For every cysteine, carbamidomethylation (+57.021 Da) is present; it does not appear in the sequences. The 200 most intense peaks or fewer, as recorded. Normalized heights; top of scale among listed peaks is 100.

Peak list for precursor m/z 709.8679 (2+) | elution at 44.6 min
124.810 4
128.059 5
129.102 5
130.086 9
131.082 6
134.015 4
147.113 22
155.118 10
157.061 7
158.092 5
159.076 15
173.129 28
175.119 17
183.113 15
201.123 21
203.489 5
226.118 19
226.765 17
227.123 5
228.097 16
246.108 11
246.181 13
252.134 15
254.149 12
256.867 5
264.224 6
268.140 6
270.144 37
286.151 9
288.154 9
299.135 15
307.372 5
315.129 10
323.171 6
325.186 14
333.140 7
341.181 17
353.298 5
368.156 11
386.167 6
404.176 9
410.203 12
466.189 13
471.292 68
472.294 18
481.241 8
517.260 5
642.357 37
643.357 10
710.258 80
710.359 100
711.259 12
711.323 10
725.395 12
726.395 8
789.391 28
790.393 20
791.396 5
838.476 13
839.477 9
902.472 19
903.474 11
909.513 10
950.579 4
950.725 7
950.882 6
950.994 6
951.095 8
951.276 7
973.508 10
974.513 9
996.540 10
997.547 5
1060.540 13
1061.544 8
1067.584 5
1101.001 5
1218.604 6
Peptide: LSSASAIM(ox)GNPQVK
How sure: secure
Modified residues: oxidation on M8 | Calculated monoisotopic mass: 1417.7235 Da | Mass error: -1.6 ppm | Bond coverage: 10 of 13 | Protein match: Hemoglobin subunit beta-2 (P11517) | Neutral mass: 1417.721 Da | Order not fixed by the main ion series: L1-S2, G9-N10, P11-Q12
Annotated peaks: {"129.102": "y1-18", "130.086": "y1-17", "131.082": "int. SA-28", "147.113": "y1", "159.076": "int. SA", "173.129": "a2", "183.113": "b2-18", "201.123": "b2", "226.118": "int. PQ", "227.123": "int. PQ isotope", "228.097": "int. SSA-18", "246.108": "int. SSA", "246.181": "y2", "270.144": "b3-18", "288.154": "b3", "325.186": "int. PQV", "333.140": "int. SSAS", "341.181": "b4-18", "471.292": "y4", "472.294": "y4 isotope", "517.260": "b6", "642.357": "y6", "643.357": "y6 isotope", "725.395": "y7-64", "726.395": "y7-64 isotope", "789.391": "y7", "790.393": "y7 isotope", "791.396": "y7 2nd isotope", "838.476": "y8-64", "839.477": "y8-64 isotope", "902.472": "y8", "903.474": "y8 isotope", "909.513": "y9-64", "973.508": "y9", "974.513": "y9 isotope", "996.540": "y10-64", "997.547": "y10-64 isotope", "1060.540": "y10", "1061.544": "y10 isotope", "1067.584": "y11-64", "1218.604": "y12"}

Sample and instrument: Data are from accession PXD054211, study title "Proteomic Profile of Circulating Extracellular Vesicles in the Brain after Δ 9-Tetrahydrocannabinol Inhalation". The specimen is from Rattus norvegicus. Recorded for this sample: strain: Wistar; material: cerebrospinal fluid extracellular vesicles; extract: size-exclusion EV isolation, RIPA lysis, tryptic digest. Proteolysis was carried out with trypsin. Instrument = Q Exactive HF-X.